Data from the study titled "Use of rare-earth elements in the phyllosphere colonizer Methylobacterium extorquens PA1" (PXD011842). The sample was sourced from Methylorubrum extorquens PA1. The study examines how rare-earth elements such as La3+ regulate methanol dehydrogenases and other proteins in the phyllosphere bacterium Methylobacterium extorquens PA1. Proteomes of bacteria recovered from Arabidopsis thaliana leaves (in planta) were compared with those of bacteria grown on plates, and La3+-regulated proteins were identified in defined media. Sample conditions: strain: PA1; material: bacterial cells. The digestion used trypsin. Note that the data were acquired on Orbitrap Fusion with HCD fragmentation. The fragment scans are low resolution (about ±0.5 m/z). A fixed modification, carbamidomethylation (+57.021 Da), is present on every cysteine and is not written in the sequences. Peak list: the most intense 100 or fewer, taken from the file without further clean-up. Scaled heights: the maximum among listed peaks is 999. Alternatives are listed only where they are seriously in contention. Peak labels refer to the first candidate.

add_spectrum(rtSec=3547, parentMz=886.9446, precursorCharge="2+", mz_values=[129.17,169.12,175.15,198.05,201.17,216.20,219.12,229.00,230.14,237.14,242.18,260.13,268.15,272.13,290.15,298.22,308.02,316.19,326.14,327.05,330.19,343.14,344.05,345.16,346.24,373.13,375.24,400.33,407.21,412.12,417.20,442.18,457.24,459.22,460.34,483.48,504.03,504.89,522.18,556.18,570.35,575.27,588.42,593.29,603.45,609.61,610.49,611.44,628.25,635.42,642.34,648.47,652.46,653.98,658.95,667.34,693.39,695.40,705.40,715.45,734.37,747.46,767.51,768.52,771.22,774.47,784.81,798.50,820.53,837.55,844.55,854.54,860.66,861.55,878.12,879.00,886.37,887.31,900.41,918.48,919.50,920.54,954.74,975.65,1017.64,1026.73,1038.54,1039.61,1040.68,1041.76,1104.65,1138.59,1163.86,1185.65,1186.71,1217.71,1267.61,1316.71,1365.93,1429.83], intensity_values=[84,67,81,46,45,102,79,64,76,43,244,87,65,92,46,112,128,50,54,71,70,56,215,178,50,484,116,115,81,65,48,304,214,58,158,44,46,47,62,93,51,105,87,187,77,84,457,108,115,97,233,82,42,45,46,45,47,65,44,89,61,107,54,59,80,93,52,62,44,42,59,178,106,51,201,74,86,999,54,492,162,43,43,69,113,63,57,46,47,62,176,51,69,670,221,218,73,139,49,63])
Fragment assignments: y1 +R (175.15) | y3 +SI (375.24) | y5 +AE (575.27) | y7 +AQ (774.47) | y9 +GS (918.48) | y10 +V (1017.64) | y12 +PA (1185.65) | b2 +[+43.0058]-TD (260.13) | b3 +L (373.13) | b5 +SQ (588.42) | y9-H2O (900.41) | b2-H2O (242.18) | b4-H2O (442.18) | b5-H2O (570.35) | b6-H2O (667.34) | b8-H2O (837.55) | precursor-H2O++ (878.12) | y9 13C (919.50) | y12 13C (1186.71)
Top hit: [+43.0058]-TDLSQPAVGSAQAESIR
Confidence: 90%
Chemical formula: C72H121N23O29; Monoisotopic mass: 1771.8701 Da; Share of listed intensity explained: 31%; Bond coverage: 9 of 16; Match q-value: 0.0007; Order taken from the database: T1-D2, S4-Q5, P6-A7, G9-S10, A11-Q12, A13-E14, S15-I16